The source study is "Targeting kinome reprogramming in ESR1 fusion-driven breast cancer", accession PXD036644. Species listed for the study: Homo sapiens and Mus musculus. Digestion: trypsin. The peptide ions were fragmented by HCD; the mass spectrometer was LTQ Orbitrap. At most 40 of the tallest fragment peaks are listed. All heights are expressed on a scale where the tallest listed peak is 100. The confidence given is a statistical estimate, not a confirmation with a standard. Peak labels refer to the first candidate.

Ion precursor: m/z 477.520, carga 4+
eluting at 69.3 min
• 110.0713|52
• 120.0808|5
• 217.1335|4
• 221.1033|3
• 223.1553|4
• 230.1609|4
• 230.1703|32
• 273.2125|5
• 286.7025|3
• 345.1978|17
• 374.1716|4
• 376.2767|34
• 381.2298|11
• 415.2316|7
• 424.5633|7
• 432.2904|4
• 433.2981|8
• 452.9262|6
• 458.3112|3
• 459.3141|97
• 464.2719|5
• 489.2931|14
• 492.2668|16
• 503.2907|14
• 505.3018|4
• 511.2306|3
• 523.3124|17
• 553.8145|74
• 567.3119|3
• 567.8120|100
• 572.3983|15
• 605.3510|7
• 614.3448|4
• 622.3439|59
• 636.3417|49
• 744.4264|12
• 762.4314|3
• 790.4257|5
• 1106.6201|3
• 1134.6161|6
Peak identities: 110.07 -> H immonium, 120.08 -> F immonium, 230.17 -> whole tag, 345.20 -> b1, 374.17 -> int. PFE, 376.28 -> y1, 381.23 -> b4^2, 424.56 -> b8^3, 459.31 -> y2-64, 464.27 -> a2, 492.27 -> b2, 503.29 -> b6^2, 505.30 -> y2-18, 511.23 -> int. PFEH, 523.31 -> y2, 567.81 -> b7^2, 572.40 -> y3-64, 605.35 -> b3, 636.34 -> b8^2, 744.43 -> b4-17, 1106.62 -> a7, 1134.62 -> b7
Sequence: (tmt)-DFLRPFEHIM(ox)K(tmt) - confident
Modifications: a TMT 6/10/11-plex tag on the N-terminus, oxidation on M10 and a TMT 6/10/11-plex tag on K11
Theoretical neutral mass: 1906.0541 Da
Bonds covered: 9 of 10
Precursor neutral mass: 1906.051 Da